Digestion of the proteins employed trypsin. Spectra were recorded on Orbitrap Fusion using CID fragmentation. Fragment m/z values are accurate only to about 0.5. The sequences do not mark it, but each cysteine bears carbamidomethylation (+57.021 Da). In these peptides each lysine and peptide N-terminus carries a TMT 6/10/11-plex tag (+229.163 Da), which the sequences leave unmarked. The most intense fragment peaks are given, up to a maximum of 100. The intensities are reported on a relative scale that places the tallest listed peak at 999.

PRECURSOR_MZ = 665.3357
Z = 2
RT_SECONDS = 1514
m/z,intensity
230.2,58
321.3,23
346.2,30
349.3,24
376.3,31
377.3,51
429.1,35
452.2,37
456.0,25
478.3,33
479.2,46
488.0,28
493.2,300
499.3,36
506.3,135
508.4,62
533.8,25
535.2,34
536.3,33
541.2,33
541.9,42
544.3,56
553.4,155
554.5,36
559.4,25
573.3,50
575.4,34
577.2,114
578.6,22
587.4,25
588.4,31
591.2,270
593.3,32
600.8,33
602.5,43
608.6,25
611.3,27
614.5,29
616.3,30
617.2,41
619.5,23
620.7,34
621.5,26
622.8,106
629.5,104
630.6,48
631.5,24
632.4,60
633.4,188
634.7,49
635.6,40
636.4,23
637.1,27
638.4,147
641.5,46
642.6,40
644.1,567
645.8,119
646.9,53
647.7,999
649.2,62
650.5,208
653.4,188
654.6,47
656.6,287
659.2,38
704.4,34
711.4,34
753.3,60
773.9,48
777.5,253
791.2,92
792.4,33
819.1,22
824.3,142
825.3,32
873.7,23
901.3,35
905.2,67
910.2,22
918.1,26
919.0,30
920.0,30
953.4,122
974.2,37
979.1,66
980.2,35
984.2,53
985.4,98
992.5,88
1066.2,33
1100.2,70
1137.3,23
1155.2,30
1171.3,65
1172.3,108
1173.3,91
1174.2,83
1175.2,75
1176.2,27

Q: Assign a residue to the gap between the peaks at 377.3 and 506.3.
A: gap=129.0; residue=glutamate (E); residue mass=129.0

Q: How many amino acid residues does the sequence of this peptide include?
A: Peptide length = 9 residues.

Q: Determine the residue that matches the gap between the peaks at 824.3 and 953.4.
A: Delta = 129.1; match: glutamate (E) (residue mass 129.0).

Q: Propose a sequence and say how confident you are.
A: FEAAEQSYR (prob. 99%)

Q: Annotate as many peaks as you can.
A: {"prec-H2O²⁺": 656.6, "b5": 777.5, "y4": 553.4, "y7": 824.3, "b2": 506.3, "y8": 953.4, "b3": 577.2, "b7": 992.5, "y6": 753.3, "b1": 377.3, "y4 M+1": 554.5, "a2": 478.3, "y7 M+1": 825.3, "b3-H2O": 559.4, "a1": 349.3}

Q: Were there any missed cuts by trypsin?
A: It has none.

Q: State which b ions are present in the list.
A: b1, b2, b3, b5 and b7.